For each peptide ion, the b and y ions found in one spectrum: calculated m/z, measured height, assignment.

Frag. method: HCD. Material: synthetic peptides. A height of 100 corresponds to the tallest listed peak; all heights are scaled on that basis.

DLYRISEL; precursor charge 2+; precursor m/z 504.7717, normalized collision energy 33
<pre>
132.10 | 57 [y1]
229.12 | 28 [b2]
348.18 | 4 [y3]
548.28 | 24 [b4]
617.36 | 20 [y5]
661.37 | 9 [b5]
748.40 | 20 [b6]
780.43 | 100 [y6]
877.44 | 37 [b7]
</pre>

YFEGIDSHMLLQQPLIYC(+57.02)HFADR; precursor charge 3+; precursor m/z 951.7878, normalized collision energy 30
<pre>
175.12 | 23 [y1]
290.15 | 2 [y2]
311.14 | 38 [b2]
323.16 | 3 [y5++]
361.18 | 9 [y3]
403.17 | 5 [y6++]
440.18 | 9 [b3]
484.71 | 10 [y7++]
497.20 | 7 [b4]
508.25 | 17 [y4]
541.25 | 14 [y8++]
597.27 | 2 [b10++]
597.79 | 2 [y9++]
645.31 | 25 [y5]
646.32 | 54 [y10++]
710.35 | 5 [y11++]
717.84 | 11 [b12++]
725.31 | 2 [b6]
781.87 | 12 [b13++]
805.34 | 29 [y6]
830.40 | 8 [b14++]
830.92 | 7 [y13++]
949.41 | 8 [b8]
952.98 | 2 [y15++]
968.40 | 88 [y7]
1021.51 | 9 [y16++]
1065.02 | 9 [y17++]
1080.45 | 14 [b9]
1081.49 | 44 [y8]
1122.54 | 13 [y18++]
1193.53 | 29 [b10]
1207.59 | 10 [y20++]
1272.11 | 9 [y21++]
1291.63 | 100 [y10]
1306.61 | 26 [b11]
1345.65 | 2 [y22++]
1419.68 | 14 [y11]
1434.67 | 19 [b12]
1547.74 | 7 [y12]
1562.73 | 13 [b13]
1660.83 | 3 [y13]
1773.91 | 3 [y14]
</pre>

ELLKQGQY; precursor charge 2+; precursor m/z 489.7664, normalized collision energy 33
<pre>
182.08 | 100 [y1]
243.13 | 34 [b2]
310.14 | 7 [y2]
356.22 | 3 [b3]
495.22 | 19 [y4]
612.37 | 4 [b5]
623.31 | 71 [y5]
669.39 | 14 [b6]
736.40 | 71 [y6]
797.45 | 4 [b7]
</pre>

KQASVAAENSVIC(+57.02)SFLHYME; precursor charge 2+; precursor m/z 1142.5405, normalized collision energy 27
<pre>
148.06 | 4 [y1]
257.16 | 9 [b2]
328.20 | 16 [b3]
514.30 | 32 [b5]
579.22 | 56 [y4]
585.34 | 28 [b6]
656.37 | 23 [b7]
692.31 | 14 [y5]
785.42 | 19 [b8]
839.38 | 8 [y6]
853.43 | 5 [b16++]
899.46 | 13 [b9]
921.96 | 100 [b17++]
926.41 | 14 [y7]
1003.49 | 89 [b18++]
1069.01 | 77 [b19++]
1078.49 | 16 [y19++]
1085.56 | 21 [b11]
1086.44 | 26 [y8]
1198.64 | 19 [b12]
1199.52 | 19 [y9]
1298.59 | 9 [y10]
1385.62 | 6 [y11]
</pre>

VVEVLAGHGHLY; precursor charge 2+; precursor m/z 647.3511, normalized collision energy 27
<pre>
182.08 | 12 [y1]
199.14 | 75 [b2]
295.17 | 25 [y2]
328.19 | 100 [b3]
377.69 | 2 [y7++]
427.26 | 50 [b4]
432.22 | 9 [y3]
434.23 | 8 [y8++]
483.76 | 19 [y9++]
489.25 | 18 [y4]
500.27 | 65 [b10++]
540.34 | 18 [b5]
548.28 | 68 [y10++]
556.81 | 53 [b11++]
597.82 | 35 [y11++]
611.38 | 10 [b6]
626.30 | 16 [y5]
668.40 | 4 [b7]
683.33 | 69 [y6]
754.36 | 92 [y7]
805.46 | 5 [b8]
862.48 | 5 [b9]
867.45 | 92 [y8]
966.52 | 45 [y9]
999.54 | 31 [b10]
1095.56 | 85 [y10]
1194.63 | 5 [y11]
</pre>

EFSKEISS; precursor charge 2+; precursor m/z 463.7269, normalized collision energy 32
<pre>
106.05 | 100 [y1]
193.08 | 74 [y2]
277.12 | 5 [b2]
411.21 | 3 [b7++]
492.25 | 9 [b4]
563.30 | 8 [y5]
621.29 | 13 [b5]
650.34 | 44 [y6]
734.37 | 8 [b6]
797.40 | 3 [y7]
821.40 | 3 [b7]
</pre>

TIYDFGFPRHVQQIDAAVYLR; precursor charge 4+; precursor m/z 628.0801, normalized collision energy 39
<pre>
175.12 | 62 [y1]
215.14 | 53 [b2]
288.20 | 15 [y2]
378.20 | 1 [b3]
451.27 | 46 [y3]
549.27 | 12 [b9++]
550.33 | 39 [y4]
617.80 | 2 [b10++]
621.37 | 39 [y5]
667.34 | 3 [b11++]
673.03 | 2 [y17+++]
692.41 | 100 [y6]
706.89 | 4 [y12++]
711.37 | 3 [y18+++]
731.37 | 3 [b12++]
784.94 | 3 [y13++]
795.40 | 2 [b13++]
807.44 | 90 [y7]
833.46 | 46 [y14++]
907.00 | 6 [y15++]
909.45 | 2 [b15++]
920.52 | 30 [y8]
935.51 | 35 [y16++]
1009.04 | 28 [y17++]
1048.58 | 17 [y9]
1066.56 | 16 [y18++]
1148.09 | 2 [y19++]
1176.64 | 10 [y10]
1275.71 | 4 [y11]
1412.76 | 6 [y12]
</pre>

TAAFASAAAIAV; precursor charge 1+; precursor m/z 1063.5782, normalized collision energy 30
<pre>
173.09 | 10 [b2]
244.13 | 23 [b3]
391.20 | 14 [b4]
462.23 | 33 [b5]
620.30 | 46 [b7]
691.34 | 100 [b8]
762.38 | 67 [b9]
875.46 | 22 [b10]
</pre>